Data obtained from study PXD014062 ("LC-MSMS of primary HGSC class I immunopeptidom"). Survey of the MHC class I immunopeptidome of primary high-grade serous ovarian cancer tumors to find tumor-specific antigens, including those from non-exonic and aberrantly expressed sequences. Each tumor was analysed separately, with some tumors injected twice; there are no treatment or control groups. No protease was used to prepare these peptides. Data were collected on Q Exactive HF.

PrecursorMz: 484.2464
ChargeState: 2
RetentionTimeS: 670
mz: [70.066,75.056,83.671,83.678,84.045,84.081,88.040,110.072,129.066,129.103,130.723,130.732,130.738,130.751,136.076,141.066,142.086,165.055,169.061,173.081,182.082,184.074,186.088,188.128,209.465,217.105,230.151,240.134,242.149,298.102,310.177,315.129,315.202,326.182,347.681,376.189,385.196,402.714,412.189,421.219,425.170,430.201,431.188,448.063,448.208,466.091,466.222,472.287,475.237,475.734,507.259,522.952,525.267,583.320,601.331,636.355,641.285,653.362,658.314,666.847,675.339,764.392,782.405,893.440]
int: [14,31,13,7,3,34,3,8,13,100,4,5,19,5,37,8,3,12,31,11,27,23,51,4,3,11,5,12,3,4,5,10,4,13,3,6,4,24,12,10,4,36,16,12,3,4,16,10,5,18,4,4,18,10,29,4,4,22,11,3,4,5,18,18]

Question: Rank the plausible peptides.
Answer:
1. GQEKGGTKY, secure, 99%

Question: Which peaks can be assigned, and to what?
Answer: y1 at 182.08 | y2 at 310.18 | y5 at 525.27 | y6 at 653.36 | y7 at 782.41 | b2 at 186.09 | b3 at 315.13 | b7 at 658.31 | y5-H2O at 507.26 | y7-H2O at 764.39 | y8-NH3 at 893.44 | b2-NH3 at 169.06 | b3-NH3 at 298.10 | b7-NH3 at 641.29 | b8-NH3^2 at 385.20 | prec-H2O^2 at 475.24 | prec-NH3^2 at 475.73 | immonium E-H2O at 84.05 | immonium K-NH3 at 84.08 | immonium Y at 136.08

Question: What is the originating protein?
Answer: Deformed epidermal autoregulatory factor 1 homolog (DEAF1, O75398), residues 184 to 192.

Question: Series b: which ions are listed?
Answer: b2, b3 and b7.

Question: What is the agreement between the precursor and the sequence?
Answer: The m/z should be 484.2458 in theory, so the error is +1.2 ppm.

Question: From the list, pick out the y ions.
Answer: y1, y2, y5, y6 and y7.